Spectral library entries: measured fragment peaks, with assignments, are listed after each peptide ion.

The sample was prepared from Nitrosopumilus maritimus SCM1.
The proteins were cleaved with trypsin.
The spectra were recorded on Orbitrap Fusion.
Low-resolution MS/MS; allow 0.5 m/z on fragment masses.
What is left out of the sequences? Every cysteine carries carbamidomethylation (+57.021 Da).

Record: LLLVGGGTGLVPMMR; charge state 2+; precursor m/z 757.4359
853.4=999
852.4=595
1075.6=536 "y11"
854.4=391
227.2=307 "b2"
1076.6=283 "y11 iso1"
1216.6=270
534.3=249 "y4"
185.1=205
1174.7=188 "y12"
340.3=183 "b3"
966.5=179
199.2=164 "a2"
391.3=160
965.5=150
1018.6=149 "y10"
272.1=147
276.2=141
967.5=135
244.2=118
157.1=113 "y1-H2O"
1175.7=111 "y12 iso1"
633.4=110 "y5"
1217.6=105
1115.5=95
961.6=95 "y9"
660.4=89
547.3=87
803.5=84 "y7"
1094.6=82
1416.7=80
1287.7=78 "y13"
341.2=74
548.3=74
280.2=74
1019.6=72 "y10 iso1"
496.3=72 "b5"
1000.5=71 "y10-H2O"
904.6=65 "y8"
1330.7=64
Assignment confidence: 0.99

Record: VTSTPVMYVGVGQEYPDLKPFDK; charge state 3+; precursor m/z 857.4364
1092.1=999
506.3=844 "y4"
959.6=828 "y8"
201.1=689 "b2"
1091.6=608 "y19(2+)"
1092.6=604
173.2=473 "a2"
1436.7=457 "y12"
747.5=455 "y6"
1593.9=423
371.2=413 "b4-H2O"
960.6=383 "y8 iso1"
994.0=340
1437.8=338 "y12 iso1"
993.5=320 "y17(2+)"
1592.8=298 "y14"
197.2=295
1186.2=271
270.2=257 "b3-H2O"
328.2=247
480.4=246 "y8(2+)"
728.7=229
1438.8=226
491.2=222
1186.7=217
1122.6=216 "y9"
928.0=215 "y16(2+)"
928.5=207
797.5=206
848.4=202
507.3=198 "y4 iso1"
1093.1=197
846.5=197 "y15(2+)"
169.1=190
326.2=189
1185.6=185 "y21(2+)"
454.3=185
590.4=182
748.4=178 "y6 iso1"
183.2=174 "b2-H2O"
Assignment confidence: 0.99

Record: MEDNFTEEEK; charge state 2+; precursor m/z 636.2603
1011.5=999 "y8"
391.2=880
233.1=792 "a2"
1012.4=617 "y8 iso1"
1140.5=458 "y9"
261.1=408 "b2"
490.2=366 "b4"
618.4=366
188.1=307
129.1=302 "y1-H2O"
782.4=285 "y6"
147.2=283 "y1"
896.4=281 "y7"
534.3=263 "y4"
462.2=247 "a4"
1141.5=242 "y9 iso1"
248.1=223
303.2=212
356.2=204
246.2=203
175.2=199
239.1=197
627.8=197
452.3=179
994.4=178 "y8-NH3"
374.2=175
387.2=170 "y3-H2O"
276.2=165 "y2"
130.1=164
489.3=151
318.2=150 "y5(2+)"
230.1=143
897.4=139 "y7 iso1"
258.1=138 "y2-H2O"
234.0=137
1123.5=136 "y9-NH3"
1122.5=135 "y9-H2O"
120.0=134 "imm(F)"
357.2=130
360.2=128
Assignment confidence: 0.99